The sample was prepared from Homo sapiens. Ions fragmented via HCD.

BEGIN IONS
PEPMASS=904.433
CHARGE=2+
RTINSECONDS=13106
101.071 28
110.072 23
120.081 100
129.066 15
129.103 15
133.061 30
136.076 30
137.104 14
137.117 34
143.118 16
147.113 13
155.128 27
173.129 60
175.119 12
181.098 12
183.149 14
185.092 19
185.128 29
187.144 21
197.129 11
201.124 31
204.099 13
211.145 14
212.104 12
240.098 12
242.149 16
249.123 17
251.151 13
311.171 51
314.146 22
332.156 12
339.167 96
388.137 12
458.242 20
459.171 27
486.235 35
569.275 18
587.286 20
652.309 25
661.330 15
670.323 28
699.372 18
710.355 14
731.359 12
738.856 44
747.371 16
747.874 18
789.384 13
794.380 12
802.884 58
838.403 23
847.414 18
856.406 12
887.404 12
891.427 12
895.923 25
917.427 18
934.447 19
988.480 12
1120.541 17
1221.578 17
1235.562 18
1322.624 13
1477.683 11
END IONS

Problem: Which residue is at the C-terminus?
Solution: Asparagine, written N.

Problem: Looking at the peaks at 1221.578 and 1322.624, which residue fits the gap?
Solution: The two peaks differ by 101.046; this matches threonine (T), residue mass 101.048.

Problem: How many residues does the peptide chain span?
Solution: 15 residues long.

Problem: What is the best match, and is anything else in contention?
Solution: [-17.0265]-QNLFTTWSHHLQQAN
Confidence: confident

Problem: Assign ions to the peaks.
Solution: {"immonium Q": 101.071, "immonium H": 110.072, "immonium F": 120.081, "y1": 133.061, "y2": 204.099, "int. LQ": 242.149, "int. FT": 249.123, "int. HL": 251.151, "a3": 311.171, "y3-H2O": 314.146, "y3": 332.156, "b3": 339.167, "a4": 458.242, "b4": 486.235, "b5-H2O": 569.275, "b5": 587.286, "b6-H2O": 670.323, "y6": 710.355, "b12^2+": 738.856, "b13^2+": 802.884, "b14^2+": 838.403, "y7": 847.414, "b7-H2O": 856.406, "prec-NH3^2+": 895.923, "y8-NH3": 917.427, "y8": 934.447, "y10": 1221.578, "b10": 1235.562, "y11": 1322.624}

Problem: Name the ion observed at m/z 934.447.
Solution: The ion observed at m/z 934.447 is y8. It represents the last 8 residues (SHHLQQAN), charge 1+.